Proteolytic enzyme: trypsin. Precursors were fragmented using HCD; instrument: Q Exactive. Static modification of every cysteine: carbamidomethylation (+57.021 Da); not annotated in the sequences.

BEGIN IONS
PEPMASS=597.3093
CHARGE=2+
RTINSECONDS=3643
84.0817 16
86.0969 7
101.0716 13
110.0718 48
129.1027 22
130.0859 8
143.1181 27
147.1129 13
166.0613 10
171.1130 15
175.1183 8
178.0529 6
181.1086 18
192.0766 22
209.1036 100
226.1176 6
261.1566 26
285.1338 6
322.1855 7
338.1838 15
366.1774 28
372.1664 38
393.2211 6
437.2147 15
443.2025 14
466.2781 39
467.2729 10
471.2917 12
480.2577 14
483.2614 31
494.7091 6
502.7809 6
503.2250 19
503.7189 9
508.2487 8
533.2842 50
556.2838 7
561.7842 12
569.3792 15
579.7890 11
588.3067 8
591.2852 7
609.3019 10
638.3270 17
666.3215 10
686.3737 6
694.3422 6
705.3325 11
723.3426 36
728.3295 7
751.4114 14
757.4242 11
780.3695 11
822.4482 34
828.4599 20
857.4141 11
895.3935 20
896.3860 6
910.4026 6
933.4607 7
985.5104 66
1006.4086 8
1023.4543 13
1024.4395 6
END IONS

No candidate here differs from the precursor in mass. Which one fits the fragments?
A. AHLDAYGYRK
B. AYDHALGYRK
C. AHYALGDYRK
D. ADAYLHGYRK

Choose C, AHYALGDYRK.

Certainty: firm, 99%
Peak assignments: 84.0817 (immonium K-NH3), 86.0969 (immonium L/I), 110.0718 (immonium H), 129.1027 (y1-H2O), 130.0859 (y1-NH3), 143.1181 (internal LG-CO), 147.1129 (y1), 171.1130 (internal LG), 181.1086 (a2), 209.1036 (b2), 372.1664 (b3), 443.2025 (b4), 466.2781 (y3), 556.2838 (b5), 561.7842 (y9++), 588.3067 (parent-H2O++), 638.3270 (y5), 728.3295 (b7), 751.4114 (y6), 822.4482 (y7), 985.5104 (y8)